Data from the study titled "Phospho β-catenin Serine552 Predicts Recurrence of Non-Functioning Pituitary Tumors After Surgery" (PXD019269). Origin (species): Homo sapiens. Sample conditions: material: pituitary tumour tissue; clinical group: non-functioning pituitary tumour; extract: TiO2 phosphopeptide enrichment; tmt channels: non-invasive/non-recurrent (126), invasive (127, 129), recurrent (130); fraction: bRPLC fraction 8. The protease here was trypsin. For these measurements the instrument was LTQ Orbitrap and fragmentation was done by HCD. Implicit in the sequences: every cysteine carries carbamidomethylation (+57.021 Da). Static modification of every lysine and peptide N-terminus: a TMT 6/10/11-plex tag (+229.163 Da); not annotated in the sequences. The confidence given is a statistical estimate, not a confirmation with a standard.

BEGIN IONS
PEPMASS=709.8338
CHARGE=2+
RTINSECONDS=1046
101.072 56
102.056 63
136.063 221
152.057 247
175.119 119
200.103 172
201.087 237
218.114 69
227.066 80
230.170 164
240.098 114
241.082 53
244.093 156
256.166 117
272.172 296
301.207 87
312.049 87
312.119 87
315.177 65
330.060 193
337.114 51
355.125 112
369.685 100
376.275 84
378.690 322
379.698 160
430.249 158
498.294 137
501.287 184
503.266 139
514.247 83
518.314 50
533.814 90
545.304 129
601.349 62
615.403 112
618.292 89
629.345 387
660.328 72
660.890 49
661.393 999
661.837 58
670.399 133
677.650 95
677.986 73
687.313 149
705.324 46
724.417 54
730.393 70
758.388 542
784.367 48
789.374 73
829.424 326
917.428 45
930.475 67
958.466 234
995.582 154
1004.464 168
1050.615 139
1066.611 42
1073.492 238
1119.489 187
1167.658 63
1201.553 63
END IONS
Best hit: AEAQEAEDQQA (prob. 99%)
Modifications: only the fixed ones
Elemental formula: C54[13C]4H92N15[15N]O25
Precursor mass error: +0.5 ppm
Bonds covered: 9 of 10
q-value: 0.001
Source protein: ProSAAS (PCSK1N, Q9UHG2)
Neutral mass: 1417.653 Da
Termini: one end was not made by the enzyme
Stretches of unproven order: Q10-A11
Ion assignments: y2 218.114, b1 301.207, b2 430.249, b3 501.287, b4 629.345, b5 758.388, b6 829.424, b7 958.466, b8 1073.492, b9 1201.553, y2-H2O 200.103, y2-NH3 201.087, a4 601.349, a5 730.393, a7 930.475, imm(Q) 101.072, imm(E) 102.056, intact tag 230.170